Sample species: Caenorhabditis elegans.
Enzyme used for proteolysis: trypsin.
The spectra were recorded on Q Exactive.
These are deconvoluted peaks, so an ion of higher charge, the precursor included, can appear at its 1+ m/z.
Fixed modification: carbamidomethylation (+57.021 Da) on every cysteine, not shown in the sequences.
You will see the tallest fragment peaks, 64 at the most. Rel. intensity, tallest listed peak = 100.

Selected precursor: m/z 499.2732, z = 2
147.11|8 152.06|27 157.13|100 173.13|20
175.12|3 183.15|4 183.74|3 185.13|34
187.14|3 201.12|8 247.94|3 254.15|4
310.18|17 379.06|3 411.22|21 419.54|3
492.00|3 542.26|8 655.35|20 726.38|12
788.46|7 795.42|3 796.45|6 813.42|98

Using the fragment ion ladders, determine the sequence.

A neutral mass of 996.532 Da follows from the precursor at m/z 499.2732 with charge 2+.

y ions, from the C-terminus, starting at water plus a proton (19.018):
y1 147.11: +128.09 = K
y2 310.18: +163.07 = Y
y3 411.22: +101.04 = T
y4 542.26: +131.04 = M
y5 655.35: +113.09 = L/I
y6 726.38: +71.03 = A
y7 813.42: +87.04 = S
Intact peptide (MH+) less the final y ion: 184.12 = a gap, perhaps A + L/I

Together the steps give [gap 184.12]SALMTYK, with each open stretch written as its mass. Read L as L or I.

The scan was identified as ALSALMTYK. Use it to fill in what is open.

184.12: AL, 184.121 by calculation
Total: 996.531 Da calculated, 996.532 Da from the precursor.

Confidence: 99%
Fragment ions:
a2: 157.13
y7: 813.42
b2: 185.13
y3: 411.22
internal LS-CO: 173.13
y5: 655.35
y2: 310.18
y6: 726.38
y1: 147.11
internal LS: 201.12
y4: 542.26
b3-H2O: 254.15